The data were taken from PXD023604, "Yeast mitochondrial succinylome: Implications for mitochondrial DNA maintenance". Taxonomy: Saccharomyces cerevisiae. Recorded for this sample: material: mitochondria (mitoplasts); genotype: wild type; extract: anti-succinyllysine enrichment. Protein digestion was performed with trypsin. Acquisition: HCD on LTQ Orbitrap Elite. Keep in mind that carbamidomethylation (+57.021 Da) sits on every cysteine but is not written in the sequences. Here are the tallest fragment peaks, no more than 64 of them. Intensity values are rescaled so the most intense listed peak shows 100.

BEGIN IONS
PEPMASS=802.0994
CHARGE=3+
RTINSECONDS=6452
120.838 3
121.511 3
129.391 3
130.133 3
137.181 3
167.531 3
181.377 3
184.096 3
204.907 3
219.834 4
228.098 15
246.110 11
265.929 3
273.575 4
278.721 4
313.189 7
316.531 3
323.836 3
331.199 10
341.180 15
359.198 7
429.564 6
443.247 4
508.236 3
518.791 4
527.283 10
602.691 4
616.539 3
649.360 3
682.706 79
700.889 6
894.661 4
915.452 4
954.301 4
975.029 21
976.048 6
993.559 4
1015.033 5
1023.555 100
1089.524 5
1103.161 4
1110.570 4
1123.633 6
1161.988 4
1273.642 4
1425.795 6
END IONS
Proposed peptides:
  ASSLPPNALKPAFGPPDKVAAQK[Succinyl], very weak, 35%
  ASSLPPNALKPAFGPPDK[Succinyl]VAAQK, very weak, 5%
  something unlisted, weak, 60%
Same sequence; the site is what is uncertain.
Fragment annotation for the first candidate: 527.283 is y9++ | 1110.570 is y10 | 975.029 is y18++ | 1023.555 is y19++ | 1123.633 is y21++ | 246.110 is b3 | 359.198 is b4 | 1015.033 is y19-NH3++ | 228.098 is b3-H2O | 341.180 is b4-H2O | 331.199 is a4